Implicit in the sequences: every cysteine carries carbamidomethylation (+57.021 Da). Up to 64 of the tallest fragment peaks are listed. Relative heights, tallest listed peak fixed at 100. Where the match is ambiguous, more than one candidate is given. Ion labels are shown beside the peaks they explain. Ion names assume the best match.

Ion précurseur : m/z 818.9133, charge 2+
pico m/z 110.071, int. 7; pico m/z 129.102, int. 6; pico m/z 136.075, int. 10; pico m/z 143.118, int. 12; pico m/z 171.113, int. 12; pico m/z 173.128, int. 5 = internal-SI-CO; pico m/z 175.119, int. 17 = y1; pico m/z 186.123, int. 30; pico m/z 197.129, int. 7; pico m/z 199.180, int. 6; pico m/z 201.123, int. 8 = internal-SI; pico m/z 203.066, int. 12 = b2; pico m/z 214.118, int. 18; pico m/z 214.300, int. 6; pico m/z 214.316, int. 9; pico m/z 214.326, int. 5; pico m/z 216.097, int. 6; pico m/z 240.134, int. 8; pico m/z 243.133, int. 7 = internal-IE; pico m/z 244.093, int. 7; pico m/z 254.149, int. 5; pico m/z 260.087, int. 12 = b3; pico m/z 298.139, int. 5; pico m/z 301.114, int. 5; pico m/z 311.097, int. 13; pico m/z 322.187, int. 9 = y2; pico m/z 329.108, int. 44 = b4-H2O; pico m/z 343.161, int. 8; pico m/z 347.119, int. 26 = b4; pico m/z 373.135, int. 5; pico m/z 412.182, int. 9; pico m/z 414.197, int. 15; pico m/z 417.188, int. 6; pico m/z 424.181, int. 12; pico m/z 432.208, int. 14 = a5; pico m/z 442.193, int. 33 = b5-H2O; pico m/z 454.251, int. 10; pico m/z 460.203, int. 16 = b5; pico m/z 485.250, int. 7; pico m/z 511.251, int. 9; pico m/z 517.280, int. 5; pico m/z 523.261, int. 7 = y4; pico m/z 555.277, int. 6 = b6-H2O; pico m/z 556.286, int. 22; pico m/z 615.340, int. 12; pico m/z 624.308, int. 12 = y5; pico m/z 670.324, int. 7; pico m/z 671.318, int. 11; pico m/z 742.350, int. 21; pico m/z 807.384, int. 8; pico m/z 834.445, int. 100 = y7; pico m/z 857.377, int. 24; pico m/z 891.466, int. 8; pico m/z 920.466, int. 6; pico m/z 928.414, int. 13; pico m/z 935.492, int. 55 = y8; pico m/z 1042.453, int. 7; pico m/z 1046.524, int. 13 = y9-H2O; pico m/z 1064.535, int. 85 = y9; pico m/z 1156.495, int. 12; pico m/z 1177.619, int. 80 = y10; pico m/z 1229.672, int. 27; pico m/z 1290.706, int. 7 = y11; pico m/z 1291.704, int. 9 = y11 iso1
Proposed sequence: SDGSIIETPITSNFR (firm)
Modified residues: none; Theoretical neutral mass: 1635.8104 Da; Share of listed intensity explained: 57%; Cleavages seen: 11 of 14; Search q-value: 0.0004; Precursor neutral mass: 1635.812 Da

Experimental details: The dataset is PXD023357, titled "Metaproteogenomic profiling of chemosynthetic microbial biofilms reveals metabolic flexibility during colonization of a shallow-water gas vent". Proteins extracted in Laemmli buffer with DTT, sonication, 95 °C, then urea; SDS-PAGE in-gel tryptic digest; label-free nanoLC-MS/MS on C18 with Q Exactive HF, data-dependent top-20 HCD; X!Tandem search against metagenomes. The sample was digested using trypsin.